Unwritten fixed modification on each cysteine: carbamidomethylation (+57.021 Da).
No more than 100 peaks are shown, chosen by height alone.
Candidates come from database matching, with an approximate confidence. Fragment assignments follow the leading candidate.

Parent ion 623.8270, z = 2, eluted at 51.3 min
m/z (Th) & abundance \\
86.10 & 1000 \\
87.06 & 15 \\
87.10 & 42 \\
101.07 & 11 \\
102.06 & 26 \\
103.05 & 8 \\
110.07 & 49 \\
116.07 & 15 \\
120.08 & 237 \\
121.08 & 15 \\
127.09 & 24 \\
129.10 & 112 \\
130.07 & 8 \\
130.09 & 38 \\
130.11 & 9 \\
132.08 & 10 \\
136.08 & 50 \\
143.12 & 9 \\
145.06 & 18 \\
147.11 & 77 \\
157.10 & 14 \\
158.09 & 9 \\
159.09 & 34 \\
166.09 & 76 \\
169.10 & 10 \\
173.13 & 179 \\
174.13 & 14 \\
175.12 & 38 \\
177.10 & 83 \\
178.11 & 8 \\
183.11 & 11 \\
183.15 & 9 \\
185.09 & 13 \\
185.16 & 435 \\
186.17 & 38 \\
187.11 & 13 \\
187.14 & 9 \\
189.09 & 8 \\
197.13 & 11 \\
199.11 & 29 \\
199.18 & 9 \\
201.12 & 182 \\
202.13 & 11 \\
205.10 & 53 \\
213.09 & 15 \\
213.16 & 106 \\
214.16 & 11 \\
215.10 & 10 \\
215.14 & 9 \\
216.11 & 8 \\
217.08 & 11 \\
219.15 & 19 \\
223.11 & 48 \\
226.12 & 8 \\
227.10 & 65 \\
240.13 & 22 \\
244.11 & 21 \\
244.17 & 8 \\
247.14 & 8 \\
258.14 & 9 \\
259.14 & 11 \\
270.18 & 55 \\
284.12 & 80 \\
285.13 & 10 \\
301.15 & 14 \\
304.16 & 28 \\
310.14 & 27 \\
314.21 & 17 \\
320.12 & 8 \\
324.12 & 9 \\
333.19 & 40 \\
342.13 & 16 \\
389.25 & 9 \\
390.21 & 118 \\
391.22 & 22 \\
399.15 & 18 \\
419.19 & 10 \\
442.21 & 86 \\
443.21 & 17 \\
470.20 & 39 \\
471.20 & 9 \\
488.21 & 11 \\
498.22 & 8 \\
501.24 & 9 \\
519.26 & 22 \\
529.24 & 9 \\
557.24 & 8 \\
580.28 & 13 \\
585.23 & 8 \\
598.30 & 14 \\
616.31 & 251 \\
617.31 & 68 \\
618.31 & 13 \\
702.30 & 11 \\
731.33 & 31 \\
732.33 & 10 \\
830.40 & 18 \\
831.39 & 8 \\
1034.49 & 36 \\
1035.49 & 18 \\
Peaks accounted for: 147.11 is y1 +K | 333.19 is y2 +W | 390.21 is y3 +G | 519.26 is y4 +E | 616.31 is y5 +P | 731.33 is y6 +D | 830.40 is y7 +V | 1034.49 is y9 +GF | 213.16 is b2 +IV | 270.18 is b3 +G | 129.10 is y1-H2O | 130.09 is y1-NH3 | 501.24 is y4-H2O | 598.30 is y5-H2O | 185.16 is a2 | 157.10 is int VG | 177.10 is int GF-CO | 185.09 is int DP-CO | 187.11 is int VD-CO | 199.11 is int PE-CO | 205.10 is int GF | 213.09 is int DP | 215.10 is int VD | 216.11 is int GW-CO | 219.15 is int FV-CO | 227.10 is int PE | 244.11 is int GW | 247.14 is int FV | 284.12 is int PEG | 304.16 is int VGF | 324.12 is int DPE-H2O | 342.13 is int DPE | 399.15 is int DPEG | 419.19 is int GFVD | 470.20 is int PEGW | 86.10 is L/I immonium | 102.06 is E immonium | 120.08 is F immonium | 159.09 is W immonium | 87.10 is L/I immonium M+1 | 121.08 is F immonium M+1 | 130.11 is y1-H2O M+1 | 178.11 is int GF-CO M+1 | 186.17 is a2 M+1 | 214.16 is b2 M+1 | 285.13 is int PEG M+1 | 391.22 is y3 M+1 | 471.20 is int PEGW M+1 | 617.31 is y5 M+1 | 618.31 is y5 M+2 | 732.33 is y6 M+1 | 1035.49 is y9 M+1
Rank 1: IVGFVDPEGWK
Match confidence: 0.99
Other contenders: -
Modifications: none | Elemental formula: C60H87N13O16 | Calculated monoisotopic mass: 1245.6394 Da | Share of listed intensity explained: 75% | Neutral mass: 1245.639 Da

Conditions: Proteolysis: trypsin. For these spectra the fragmentation method was HCD.